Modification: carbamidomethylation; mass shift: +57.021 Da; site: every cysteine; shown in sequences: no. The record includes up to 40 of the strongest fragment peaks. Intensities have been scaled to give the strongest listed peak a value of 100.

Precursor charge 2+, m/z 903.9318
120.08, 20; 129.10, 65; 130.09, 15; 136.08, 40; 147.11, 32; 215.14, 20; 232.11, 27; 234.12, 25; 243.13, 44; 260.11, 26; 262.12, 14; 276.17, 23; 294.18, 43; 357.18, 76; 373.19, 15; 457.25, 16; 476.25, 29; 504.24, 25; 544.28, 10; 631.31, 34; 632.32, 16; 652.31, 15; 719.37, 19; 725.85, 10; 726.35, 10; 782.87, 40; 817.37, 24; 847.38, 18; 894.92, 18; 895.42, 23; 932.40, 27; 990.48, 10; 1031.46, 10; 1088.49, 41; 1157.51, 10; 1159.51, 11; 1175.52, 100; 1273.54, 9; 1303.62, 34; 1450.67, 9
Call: IENFKSGVDADSSYFK
Match confidence: 99%
Modifications: none | Calculated mass: 1805.8472 Da | Share of listed intensity explained: 90% | Bond coverage: 14 of 15 | Protein match: Dehydrogenase/reductase SDR family member 7 (DHRS7, Q9Y394) | Location: 317-332 | Species: Homo sapiens | Precursor neutral mass: 1805.849 Da | Residues whose order the peaks leave open: A10-D11
Explained peaks:
| m/z | ion |
|---|---|
| 147.11 | y1 |
| 294.18 | y2 |
| 457.25 | y3 |
| 544.28 | y4 |
| 631.31 | y5 |
| 817.37 | y7 |
| 932.40 | y8 |
| 1031.46 | y9 |
| 1088.49 | y10 |
| 1175.52 | y11 |
| 1303.62 | y12 |
| 652.31 | y12^2 |
| 1450.67 | y13 |
| 725.85 | y13^2 |
| 782.87 | y14^2 |
| 847.38 | y15^2 |
| 243.13 | b2 |
| 357.18 | b3 |
| 504.24 | b4 |
| 719.37 | b6 |
| 990.48 | b9 |
| 129.10 | y1-H2O |
| 130.09 | y1-NH3 |
| 276.17 | y2-H2O |
| 1157.51 | y11-H2O |
| 215.14 | a2 |
| 476.25 | a4 |
| 894.92 | precursor-H2O^2 |
| 895.42 | precursor-NH3^2 |
| 234.12 | internal NF-CO |
| 262.12 | internal NF |
| 120.08 | imm(F) |
| 136.08 | imm(Y) |
| 726.35 | y13^2 M+1 |

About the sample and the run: The sample comes from Homo sapiens. Conditions of this sample: material: prostate tissue (FFPE radical prostatectomy); extract: whole cell protein extract, SAX fractionated; method: Super-SILAC spike-in reference, Q Exactive. Protein cleavage by trypsin. Frag. method: HCD.